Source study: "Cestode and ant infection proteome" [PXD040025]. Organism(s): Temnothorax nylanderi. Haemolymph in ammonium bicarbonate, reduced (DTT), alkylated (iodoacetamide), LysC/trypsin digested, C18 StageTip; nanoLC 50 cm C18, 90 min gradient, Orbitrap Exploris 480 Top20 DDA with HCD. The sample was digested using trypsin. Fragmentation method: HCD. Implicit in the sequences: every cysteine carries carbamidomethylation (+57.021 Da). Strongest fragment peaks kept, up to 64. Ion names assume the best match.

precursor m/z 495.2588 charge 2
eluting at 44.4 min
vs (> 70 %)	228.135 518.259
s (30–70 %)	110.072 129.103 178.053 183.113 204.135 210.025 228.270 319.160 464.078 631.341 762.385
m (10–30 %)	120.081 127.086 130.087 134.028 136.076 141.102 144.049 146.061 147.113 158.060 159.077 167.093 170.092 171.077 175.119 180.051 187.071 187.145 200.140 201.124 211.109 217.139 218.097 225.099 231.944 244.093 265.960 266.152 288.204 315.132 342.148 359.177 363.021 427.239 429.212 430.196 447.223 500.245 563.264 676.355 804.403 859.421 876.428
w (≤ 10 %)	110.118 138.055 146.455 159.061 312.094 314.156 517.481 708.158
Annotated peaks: y5 = 518.259 | b2 = 228.135 | y6 = 631.341 | y3 = 319.160 | y7 = 762.385 | y2 = 204.135 | y1-18 = 129.103 | y8 = 876.428 | b2-17 = 211.109 | b3 = 359.177 | y4-18 = 429.212 | y1 = 147.113 | y4-17 = 430.196 | b3-17 = 342.148 | y4 = 447.223 | a2 = 200.140 | int(QD) = 244.093 | y1-17 = 130.087 | int(AQD) = 315.132 | y5-18 = 500.245
Best match: LNMLAQDGK 0.99
Modified residues: none
Precursor mass error: +1.9 ppm
Share of listed intensity explained: 44%
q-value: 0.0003
Stretches of unproven order: none